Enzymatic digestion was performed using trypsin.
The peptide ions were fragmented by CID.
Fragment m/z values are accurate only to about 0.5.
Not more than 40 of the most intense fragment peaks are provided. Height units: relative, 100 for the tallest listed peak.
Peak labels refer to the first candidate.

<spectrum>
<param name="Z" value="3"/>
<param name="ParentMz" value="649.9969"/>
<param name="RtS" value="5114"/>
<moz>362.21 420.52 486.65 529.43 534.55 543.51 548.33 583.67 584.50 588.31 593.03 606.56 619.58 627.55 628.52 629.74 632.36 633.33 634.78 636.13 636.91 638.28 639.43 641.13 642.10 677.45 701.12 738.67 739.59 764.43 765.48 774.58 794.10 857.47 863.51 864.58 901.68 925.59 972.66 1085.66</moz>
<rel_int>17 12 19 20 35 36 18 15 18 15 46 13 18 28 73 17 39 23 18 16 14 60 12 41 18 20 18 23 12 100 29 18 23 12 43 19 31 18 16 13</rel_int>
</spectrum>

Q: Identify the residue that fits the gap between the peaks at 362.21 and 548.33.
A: Here the gap is 186.12, a match for tryptophan (W) with its residue mass of 186.08.

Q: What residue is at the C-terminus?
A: Lysine, i.e. K.

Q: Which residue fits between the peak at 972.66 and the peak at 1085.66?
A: Here the gap is 113.00, a match for leucine or isoleucine (L/I) with its residue mass of 113.08.

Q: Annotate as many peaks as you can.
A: {"362.21": "y3+ +SQK", "548.33": "y4+ +W", "677.45": "y5+ +E", "764.43": "y6+ +S", "863.51": "y7+ +V", "632.36": "y11++", "857.47": "b8+", "972.66": "b9+ +D", "1085.66": "b10+ +I", "543.51": "b10++", "593.03": "b11++ +V", "701.12": "b13++ +SE", "794.10": "b14++ +W", "901.68": "b16++ +SQ", "420.52": "b8-H2O++", "534.55": "b10-H2O++", "627.55": "b12-H2O++", "765.48": "y6+ 13C", "864.58": "y7+ 13C"}

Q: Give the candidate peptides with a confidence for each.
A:
1) AERTLNTADIVSEWSQK (99%)

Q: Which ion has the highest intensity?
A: m/z 764.43, ion y6+, the last 6 residues (SEWSQK), charge 1+.

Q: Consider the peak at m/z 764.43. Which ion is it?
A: Peak m/z 764.43 -> y6+: the last 6 residues (SEWSQK), charge 1+.

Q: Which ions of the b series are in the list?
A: b8, b9, b10, b11, b13, b14 and b16.

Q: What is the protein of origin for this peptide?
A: Tyrosine--tRNA ligase 1 (tyrS1, P22326), residues 85 to 101.